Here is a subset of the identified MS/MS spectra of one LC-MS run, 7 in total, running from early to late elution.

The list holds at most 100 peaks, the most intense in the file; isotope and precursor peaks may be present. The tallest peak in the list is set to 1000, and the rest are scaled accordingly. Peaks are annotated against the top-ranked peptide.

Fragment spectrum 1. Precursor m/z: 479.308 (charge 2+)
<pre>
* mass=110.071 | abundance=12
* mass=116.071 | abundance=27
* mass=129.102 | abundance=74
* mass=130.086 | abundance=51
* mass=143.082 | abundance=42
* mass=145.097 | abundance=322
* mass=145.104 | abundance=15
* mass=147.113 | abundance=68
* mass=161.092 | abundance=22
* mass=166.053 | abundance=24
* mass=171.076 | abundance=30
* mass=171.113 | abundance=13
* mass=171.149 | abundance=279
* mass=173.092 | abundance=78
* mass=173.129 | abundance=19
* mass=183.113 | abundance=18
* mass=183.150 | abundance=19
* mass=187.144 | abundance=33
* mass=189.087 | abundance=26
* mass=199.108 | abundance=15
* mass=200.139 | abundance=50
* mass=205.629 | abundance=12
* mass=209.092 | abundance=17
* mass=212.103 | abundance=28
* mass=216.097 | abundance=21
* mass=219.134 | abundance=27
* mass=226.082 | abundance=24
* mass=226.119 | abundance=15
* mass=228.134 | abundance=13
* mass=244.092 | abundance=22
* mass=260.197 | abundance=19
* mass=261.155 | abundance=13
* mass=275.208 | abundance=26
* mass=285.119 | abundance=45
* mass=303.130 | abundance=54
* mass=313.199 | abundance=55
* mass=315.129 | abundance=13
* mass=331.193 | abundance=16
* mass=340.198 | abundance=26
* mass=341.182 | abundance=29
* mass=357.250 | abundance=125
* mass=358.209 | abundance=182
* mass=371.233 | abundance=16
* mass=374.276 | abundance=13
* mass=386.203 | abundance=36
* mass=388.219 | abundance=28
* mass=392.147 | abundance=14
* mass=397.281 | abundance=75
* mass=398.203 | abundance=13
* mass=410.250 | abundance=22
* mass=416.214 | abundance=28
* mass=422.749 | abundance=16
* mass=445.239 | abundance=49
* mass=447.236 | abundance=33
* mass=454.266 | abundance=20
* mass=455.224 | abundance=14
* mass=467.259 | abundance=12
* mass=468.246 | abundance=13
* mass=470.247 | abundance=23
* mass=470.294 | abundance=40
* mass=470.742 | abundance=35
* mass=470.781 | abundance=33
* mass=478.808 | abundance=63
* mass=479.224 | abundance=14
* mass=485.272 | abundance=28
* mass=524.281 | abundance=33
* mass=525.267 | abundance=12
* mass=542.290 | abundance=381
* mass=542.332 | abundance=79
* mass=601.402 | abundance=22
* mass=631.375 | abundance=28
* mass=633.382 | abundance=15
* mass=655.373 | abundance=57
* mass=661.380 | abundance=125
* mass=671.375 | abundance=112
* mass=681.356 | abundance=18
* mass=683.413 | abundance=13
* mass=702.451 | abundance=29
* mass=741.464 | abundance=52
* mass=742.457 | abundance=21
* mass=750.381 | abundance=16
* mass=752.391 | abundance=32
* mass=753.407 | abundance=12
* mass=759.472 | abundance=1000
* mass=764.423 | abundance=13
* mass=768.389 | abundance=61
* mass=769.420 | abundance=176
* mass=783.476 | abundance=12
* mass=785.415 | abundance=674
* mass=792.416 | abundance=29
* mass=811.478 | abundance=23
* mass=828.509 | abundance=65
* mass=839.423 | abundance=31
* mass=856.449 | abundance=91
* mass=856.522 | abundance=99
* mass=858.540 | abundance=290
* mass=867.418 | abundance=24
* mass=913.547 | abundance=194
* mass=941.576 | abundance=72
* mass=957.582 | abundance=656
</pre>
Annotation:
| m/z | ion |
|---|---|
| 129.10 | y(1)-H2O |
| 130.09 | y(1)-NH3 |
| 147.11 | y(1) |
| 171.15 | a(2) |
| 275.21 | y(2) |
| 357.25 | y(3)-NH3 |
| 371.23 | y(7)-H2O 2+ |
| 374.28 | y(3) |
| 386.20 | int GTNI |
| 601.40 | y(5) |
| 683.41 | b(7) |
| 702.45 | y(6) |
| 741.46 | y(7)-H2O |
| 759.47 | y(7) |
| 858.54 | y(8) |
Leading candidate: VVGTNIVKK
Reliability: firm

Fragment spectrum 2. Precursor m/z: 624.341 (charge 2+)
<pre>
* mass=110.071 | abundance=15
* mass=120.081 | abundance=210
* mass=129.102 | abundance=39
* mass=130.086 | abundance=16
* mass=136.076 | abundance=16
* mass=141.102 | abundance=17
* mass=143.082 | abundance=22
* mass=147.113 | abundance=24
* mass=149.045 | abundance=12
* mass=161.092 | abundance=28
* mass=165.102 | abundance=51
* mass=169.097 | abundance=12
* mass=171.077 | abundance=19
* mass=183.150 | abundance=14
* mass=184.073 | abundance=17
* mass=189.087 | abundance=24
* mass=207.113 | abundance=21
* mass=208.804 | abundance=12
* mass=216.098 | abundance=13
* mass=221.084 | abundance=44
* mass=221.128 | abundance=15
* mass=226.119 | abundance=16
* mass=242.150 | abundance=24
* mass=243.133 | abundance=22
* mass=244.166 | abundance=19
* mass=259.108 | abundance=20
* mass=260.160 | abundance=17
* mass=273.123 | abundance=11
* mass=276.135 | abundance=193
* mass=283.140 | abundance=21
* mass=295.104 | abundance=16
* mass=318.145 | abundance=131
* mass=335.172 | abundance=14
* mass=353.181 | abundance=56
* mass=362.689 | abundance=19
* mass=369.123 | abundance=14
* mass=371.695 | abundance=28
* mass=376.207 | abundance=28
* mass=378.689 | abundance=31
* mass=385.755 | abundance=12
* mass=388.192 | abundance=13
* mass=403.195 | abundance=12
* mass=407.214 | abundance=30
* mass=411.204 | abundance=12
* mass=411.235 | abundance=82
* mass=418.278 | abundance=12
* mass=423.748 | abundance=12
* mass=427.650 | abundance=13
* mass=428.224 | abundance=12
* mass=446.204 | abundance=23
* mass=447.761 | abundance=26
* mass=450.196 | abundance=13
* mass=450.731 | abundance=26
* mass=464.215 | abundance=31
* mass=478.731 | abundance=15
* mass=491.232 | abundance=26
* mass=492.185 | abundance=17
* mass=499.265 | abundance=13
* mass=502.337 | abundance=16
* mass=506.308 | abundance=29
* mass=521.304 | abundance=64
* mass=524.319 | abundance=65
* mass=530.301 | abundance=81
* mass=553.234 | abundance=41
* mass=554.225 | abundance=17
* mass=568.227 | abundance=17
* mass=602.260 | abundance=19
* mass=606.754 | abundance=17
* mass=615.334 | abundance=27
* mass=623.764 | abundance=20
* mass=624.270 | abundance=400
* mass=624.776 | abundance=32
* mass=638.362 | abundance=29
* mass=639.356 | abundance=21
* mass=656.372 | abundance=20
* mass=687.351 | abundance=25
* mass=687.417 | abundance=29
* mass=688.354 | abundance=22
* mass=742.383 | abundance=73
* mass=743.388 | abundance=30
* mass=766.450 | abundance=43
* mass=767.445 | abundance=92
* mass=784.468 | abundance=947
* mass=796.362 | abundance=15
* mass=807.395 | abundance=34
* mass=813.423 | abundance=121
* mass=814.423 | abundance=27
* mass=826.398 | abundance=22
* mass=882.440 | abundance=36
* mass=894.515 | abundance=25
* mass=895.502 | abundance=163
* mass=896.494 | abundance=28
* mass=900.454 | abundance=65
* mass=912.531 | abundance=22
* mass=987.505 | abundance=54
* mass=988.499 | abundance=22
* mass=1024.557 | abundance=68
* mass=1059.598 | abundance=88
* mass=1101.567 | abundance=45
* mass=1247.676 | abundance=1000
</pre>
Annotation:
| m/z | ion |
|---|---|
| 120.08 | imm F |
| 129.10 | y(1)-H2O |
| 130.09 | y(1)-NH3 |
| 147.11 | y(1) |
| 161.09 | a(2) |
| 171.08 | b(2)-H2O |
| 189.09 | b(2) |
| 283.14 | int PAN |
| 318.15 | b(3)-H2O |
| 411.24 | int PANK |
| 446.20 | b(4)-H2O |
| 464.22 | b(4) |
| 502.34 | y(4) |
| 524.32 | int PANKL |
| 530.30 | y(9) 2+ |
| 615.33 | precursor-H2O 2+ |
| 638.36 | int PANKLN |
| 687.42 | y(6) |
| 767.45 | y(7)-NH3 |
| 784.47 | y(7) |
| 895.50 | y(8)-NH3 |
| 912.53 | y(8) |
| 1059.60 | y(9) |
| 1101.57 | b(10) |
| 1247.68 | precursor |
Leading candidate: STFQPANKLNK
Reliability: firm

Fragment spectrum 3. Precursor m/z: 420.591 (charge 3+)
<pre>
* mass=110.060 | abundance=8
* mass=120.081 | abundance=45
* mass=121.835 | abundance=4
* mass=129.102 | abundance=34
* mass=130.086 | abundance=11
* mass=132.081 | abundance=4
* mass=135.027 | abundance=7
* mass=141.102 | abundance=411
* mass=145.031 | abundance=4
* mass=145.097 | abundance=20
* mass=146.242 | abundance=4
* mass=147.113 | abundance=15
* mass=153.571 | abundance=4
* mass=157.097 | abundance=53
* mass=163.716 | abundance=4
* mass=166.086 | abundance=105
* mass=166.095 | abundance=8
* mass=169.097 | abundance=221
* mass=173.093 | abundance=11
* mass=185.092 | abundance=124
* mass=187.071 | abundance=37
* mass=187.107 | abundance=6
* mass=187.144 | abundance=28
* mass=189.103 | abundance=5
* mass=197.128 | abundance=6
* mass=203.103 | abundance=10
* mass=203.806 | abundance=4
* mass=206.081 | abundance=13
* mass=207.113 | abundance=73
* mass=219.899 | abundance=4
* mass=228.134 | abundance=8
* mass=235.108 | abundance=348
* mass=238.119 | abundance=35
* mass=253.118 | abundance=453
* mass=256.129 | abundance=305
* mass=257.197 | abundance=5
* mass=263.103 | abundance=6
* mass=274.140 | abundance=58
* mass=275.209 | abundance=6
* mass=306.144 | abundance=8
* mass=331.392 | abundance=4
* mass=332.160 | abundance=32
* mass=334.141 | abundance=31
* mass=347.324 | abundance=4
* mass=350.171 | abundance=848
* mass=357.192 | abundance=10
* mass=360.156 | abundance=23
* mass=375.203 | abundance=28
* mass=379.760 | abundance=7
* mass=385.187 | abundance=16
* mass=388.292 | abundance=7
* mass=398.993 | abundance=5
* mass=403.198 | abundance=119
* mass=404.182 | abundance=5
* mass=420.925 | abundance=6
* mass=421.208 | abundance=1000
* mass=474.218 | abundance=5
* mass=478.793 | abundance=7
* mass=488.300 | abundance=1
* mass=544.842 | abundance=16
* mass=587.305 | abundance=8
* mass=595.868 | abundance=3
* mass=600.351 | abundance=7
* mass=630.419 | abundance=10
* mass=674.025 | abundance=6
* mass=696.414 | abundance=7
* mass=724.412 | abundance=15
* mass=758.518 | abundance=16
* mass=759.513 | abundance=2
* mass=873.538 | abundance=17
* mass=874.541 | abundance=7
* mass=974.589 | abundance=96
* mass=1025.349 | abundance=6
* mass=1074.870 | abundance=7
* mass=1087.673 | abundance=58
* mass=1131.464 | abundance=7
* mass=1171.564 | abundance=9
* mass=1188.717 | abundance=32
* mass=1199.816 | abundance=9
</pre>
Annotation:
| m/z | ion |
|---|---|
| 129.10 | y(1)-H2O |
| 130.09 | y(1)-NH3 |
| 145.10 | a(2) |
| 147.11 | y(1) |
| 173.09 | b(2) |
| 257.20 | y(2)-H2O |
| 275.21 | y(2) |
| 379.76 | y(6) 2+ |
| 388.29 | y(3) |
| 478.79 | y(8)-H2O 2+ |
| 630.42 | y(5) |
| 758.52 | y(6) |
| 873.54 | y(7) |
| 874.54 | y(7) 13C |
| 974.59 | y(8) |
| 1087.67 | y(9) |
| 1188.72 | y(10) |
Leading candidate: ATITDKELLKK
Reliability: good

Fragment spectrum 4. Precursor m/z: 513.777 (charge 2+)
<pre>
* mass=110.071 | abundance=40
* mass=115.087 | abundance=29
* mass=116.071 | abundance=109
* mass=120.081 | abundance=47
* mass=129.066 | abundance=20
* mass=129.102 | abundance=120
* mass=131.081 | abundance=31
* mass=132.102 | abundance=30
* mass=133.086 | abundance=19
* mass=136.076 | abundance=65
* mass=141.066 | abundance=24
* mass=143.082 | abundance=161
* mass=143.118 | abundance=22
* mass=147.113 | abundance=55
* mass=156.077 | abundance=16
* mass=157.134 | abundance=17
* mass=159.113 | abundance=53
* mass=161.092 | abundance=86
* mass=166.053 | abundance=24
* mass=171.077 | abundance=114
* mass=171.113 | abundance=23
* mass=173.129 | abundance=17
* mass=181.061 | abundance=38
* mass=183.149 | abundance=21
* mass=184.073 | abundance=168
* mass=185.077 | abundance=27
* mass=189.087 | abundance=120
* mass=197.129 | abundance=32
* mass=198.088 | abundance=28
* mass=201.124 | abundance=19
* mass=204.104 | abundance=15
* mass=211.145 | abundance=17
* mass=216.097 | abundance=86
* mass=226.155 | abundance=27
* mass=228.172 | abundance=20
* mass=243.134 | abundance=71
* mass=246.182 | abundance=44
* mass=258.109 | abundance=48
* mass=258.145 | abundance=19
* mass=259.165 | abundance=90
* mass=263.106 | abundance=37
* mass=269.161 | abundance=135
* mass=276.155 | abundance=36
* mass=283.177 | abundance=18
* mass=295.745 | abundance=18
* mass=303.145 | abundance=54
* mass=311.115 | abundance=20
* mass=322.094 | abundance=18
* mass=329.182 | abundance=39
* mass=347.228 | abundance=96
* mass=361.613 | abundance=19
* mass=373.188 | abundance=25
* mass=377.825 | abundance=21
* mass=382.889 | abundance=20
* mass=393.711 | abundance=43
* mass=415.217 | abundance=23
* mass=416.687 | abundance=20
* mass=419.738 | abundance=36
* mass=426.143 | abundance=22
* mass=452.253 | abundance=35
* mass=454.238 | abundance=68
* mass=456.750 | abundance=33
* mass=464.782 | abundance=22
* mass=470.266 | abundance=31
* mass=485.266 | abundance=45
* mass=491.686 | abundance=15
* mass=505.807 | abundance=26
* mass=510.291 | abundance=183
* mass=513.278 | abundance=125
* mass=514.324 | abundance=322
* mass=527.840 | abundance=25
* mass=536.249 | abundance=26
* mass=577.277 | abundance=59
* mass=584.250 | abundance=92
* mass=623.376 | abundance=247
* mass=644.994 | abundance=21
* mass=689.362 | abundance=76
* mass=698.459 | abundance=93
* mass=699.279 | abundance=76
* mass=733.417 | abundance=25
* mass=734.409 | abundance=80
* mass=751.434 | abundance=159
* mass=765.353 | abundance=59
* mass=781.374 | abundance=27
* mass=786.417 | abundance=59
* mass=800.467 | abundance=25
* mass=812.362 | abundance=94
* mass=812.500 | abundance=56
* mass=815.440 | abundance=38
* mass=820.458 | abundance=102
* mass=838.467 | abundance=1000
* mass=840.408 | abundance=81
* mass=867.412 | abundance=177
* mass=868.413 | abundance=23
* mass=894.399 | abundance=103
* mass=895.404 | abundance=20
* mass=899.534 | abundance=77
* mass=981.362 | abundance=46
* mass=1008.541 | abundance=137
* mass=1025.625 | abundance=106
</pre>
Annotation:
| m/z | ion |
|---|---|
| 129.10 | y(1)-H2O |
| 136.08 | imm Y |
| 147.11 | y(1) |
| 161.09 | a(2) |
| 171.08 | b(2)-H2O |
| 189.09 | b(2) |
| 228.17 | y(2)-H2O |
| 246.18 | y(2) |
| 258.11 | b(3)-H2O |
| 329.18 | int SQL |
| 347.23 | y(3) |
| 419.74 | y(7) 2+ |
| 470.27 | y(8) 2+ |
| 510.29 | y(4) |
| 623.38 | y(5) |
| 733.42 | y(6)-H2O |
| 734.41 | y(6)-NH3 |
| 751.43 | y(6) |
| 781.37 | b(7) |
| 820.46 | y(7)-H2O |
| 838.47 | y(7) |
Leading candidate: STSQLYTVK
Reliability: firm

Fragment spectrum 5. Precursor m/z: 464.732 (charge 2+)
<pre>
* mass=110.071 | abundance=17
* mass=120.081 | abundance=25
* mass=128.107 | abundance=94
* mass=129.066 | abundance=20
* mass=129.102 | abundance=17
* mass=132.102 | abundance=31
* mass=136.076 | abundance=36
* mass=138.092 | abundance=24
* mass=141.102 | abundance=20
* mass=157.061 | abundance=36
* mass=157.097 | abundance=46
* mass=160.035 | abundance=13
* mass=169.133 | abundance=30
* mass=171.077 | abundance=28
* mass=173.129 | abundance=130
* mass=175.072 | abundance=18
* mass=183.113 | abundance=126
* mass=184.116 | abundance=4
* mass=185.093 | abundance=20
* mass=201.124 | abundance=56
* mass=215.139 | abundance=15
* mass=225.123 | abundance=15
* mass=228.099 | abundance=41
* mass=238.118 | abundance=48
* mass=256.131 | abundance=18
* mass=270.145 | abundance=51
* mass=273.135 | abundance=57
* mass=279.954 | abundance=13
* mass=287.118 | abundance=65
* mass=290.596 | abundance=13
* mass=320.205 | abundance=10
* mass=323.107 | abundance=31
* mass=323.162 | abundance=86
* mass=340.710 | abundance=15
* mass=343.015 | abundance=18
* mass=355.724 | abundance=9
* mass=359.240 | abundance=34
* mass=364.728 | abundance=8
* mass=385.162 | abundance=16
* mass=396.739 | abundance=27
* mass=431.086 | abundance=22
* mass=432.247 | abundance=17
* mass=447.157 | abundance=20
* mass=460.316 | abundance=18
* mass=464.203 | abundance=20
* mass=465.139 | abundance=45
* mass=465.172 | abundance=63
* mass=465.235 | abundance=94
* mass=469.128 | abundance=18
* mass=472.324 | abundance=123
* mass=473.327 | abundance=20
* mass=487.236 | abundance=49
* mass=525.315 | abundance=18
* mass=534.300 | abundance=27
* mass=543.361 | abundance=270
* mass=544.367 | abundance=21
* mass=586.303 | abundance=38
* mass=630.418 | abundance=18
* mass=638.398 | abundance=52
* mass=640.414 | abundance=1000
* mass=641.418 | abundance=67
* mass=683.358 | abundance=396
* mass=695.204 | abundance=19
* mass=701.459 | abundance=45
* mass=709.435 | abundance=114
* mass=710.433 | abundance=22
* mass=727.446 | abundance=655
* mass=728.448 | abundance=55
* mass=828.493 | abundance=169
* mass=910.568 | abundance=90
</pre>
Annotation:
| m/z | ion |
|---|---|
| 110.07 | imm H |
| 157.06 | b(2)-H2O |
| 175.07 | b(2) |
| 228.10 | b(3)-H2O |
| 287.12 | y(2) |
| 487.24 | y(4) |
| 586.30 | y(5) |
| 683.36 | y(6) |
Leading candidate: SSAPVSLHM
Reliability: good

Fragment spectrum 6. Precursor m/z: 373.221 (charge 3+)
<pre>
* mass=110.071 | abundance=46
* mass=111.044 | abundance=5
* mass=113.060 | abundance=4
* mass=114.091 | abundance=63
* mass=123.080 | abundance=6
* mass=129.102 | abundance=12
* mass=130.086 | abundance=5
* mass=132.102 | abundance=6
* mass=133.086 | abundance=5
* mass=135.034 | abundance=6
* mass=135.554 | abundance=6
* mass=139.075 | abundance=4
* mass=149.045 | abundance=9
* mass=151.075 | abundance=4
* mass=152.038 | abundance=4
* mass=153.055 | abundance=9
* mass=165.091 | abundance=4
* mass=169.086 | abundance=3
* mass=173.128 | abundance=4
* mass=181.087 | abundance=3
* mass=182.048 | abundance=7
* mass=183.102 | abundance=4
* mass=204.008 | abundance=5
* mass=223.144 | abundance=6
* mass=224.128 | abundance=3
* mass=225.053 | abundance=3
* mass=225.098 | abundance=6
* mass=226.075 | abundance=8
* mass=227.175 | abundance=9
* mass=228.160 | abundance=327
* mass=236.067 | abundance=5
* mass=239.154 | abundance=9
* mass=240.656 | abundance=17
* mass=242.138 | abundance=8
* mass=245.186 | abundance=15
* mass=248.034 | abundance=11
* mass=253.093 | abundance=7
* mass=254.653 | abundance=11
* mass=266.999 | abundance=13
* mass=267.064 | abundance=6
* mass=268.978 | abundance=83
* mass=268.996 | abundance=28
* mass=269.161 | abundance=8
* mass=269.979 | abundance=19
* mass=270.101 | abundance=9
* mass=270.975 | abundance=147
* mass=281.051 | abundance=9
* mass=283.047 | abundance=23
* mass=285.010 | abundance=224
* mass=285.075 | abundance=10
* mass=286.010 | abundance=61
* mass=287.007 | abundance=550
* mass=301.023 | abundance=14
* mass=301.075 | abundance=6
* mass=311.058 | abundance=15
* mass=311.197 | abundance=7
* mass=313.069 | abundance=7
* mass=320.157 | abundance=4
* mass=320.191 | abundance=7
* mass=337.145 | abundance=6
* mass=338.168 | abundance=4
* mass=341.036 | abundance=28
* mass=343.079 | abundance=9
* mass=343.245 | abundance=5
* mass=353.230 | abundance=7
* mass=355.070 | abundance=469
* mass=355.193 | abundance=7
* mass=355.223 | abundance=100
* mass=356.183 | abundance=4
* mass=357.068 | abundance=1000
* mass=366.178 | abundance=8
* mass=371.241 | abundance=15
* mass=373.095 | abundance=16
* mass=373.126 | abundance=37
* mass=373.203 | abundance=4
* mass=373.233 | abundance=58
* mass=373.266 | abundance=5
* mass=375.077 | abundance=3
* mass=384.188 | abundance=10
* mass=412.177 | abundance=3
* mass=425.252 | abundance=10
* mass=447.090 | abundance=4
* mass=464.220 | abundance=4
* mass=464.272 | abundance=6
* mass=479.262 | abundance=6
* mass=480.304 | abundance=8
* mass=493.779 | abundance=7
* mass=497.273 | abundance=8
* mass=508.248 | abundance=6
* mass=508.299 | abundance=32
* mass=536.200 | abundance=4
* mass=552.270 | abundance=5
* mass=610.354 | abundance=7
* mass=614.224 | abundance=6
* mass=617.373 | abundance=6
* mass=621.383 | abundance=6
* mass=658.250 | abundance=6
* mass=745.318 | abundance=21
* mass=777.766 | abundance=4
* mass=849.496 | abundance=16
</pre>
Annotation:
| m/z | ion |
|---|---|
| 110.07 | imm H |
| 114.09 | y(1)-H2O |
| 132.10 | y(1) |
| 254.65 | b(4) 2+ |
| 269.16 | y(2) |
| 311.20 | b(5) 2+ |
| 343.25 | a(3) |
| 353.23 | b(3)-H2O |
| 366.18 | y(3)-H2O |
| 371.24 | b(3) |
| 384.19 | y(3) |
| 425.25 | b(7) 2+ |
| 479.26 | y(4)-H2O |
| 480.30 | a(4) |
| 493.78 | b(8) 2+ |
| 497.27 | y(4) |
| 508.30 | b(4) |
| 610.35 | y(5) |
| 621.38 | b(5) |
| 849.50 | b(7) |
Leading candidate: RLTHLIDHL
Reliability: good

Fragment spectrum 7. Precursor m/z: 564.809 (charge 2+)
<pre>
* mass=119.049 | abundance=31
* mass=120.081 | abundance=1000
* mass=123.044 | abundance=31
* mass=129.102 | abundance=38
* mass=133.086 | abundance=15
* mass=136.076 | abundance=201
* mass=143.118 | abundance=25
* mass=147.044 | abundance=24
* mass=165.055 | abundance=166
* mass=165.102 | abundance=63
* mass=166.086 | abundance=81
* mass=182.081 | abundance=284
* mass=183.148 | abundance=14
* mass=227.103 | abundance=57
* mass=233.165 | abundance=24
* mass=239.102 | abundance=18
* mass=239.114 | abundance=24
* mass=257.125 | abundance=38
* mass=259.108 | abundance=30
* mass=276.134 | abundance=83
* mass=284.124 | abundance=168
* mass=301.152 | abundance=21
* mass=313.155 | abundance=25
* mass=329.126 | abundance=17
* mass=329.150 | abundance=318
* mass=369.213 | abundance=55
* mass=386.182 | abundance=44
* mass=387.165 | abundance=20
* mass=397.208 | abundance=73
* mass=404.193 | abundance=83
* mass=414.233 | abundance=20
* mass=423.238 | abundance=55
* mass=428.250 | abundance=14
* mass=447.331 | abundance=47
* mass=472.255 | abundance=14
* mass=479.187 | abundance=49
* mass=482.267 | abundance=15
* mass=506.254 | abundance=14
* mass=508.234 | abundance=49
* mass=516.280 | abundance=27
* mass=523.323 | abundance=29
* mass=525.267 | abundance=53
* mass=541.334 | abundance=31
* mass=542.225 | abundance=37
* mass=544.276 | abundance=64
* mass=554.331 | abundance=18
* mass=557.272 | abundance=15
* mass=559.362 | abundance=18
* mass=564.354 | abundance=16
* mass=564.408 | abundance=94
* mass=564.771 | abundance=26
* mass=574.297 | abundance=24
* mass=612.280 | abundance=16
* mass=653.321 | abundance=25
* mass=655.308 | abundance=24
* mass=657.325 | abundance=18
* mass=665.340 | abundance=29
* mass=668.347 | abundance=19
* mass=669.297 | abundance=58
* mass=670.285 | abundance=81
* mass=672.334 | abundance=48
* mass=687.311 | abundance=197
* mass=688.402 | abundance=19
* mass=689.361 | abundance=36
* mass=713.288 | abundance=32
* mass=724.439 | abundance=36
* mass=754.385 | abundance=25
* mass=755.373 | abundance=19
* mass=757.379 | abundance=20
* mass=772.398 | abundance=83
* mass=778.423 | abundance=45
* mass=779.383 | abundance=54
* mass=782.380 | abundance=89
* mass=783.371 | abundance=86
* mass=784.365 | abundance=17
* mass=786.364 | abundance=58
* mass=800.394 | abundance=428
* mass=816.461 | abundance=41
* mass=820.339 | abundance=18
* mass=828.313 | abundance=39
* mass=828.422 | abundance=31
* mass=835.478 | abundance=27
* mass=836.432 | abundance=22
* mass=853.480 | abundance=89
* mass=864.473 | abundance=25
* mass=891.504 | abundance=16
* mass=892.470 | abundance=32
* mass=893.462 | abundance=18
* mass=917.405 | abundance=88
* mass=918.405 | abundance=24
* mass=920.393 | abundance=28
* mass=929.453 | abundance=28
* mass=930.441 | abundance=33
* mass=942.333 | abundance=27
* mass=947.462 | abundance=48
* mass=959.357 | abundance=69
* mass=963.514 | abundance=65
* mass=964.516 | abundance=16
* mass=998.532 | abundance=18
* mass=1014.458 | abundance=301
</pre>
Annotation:
| m/z | ion |
|---|---|
| 120.08 | imm F |
| 166.09 | y(1) |
| 259.11 | b(2)-NH3 |
| 276.13 | b(2) |
| 313.16 | y(2) |
| 387.17 | b(3)-H2O |
| 428.25 | int EGLK |
| 482.27 | b(8) 2+ |
| 554.33 | y(4) |
| 557.27 | b(5)-H2O |
| 724.44 | y(6) |
| 816.46 | b(7) |
| 835.48 | y(7)-H2O |
| 853.48 | y(7) |
Leading candidate: FQEGLKIFF
Reliability: firm
Likely co-fragmented peptide: QQFPEGLFY, charge 2, m/z 564.77; its peaks: y(1) 182.08, b(2) 257.13, y(2) 329.15, b(3) 404.19, b(6) 687.31, b(7) 800.39, b(8) 947.46

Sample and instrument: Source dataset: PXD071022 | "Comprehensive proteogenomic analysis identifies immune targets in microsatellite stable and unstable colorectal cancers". Species sampled: Homo sapiens. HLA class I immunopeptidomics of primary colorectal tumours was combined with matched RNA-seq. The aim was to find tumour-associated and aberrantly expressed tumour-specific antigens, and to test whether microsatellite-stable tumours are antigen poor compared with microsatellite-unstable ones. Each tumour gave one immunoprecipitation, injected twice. Recorded for this sample: material: primary tumor tissue (colon); clinical group: gastrointestinal stromal tumor; extract: HLA class I peptides (W6/32 immunoprecipitation). No protease step here; the peptides were measured undigested. Mass spectrometer: Orbitrap Ascend.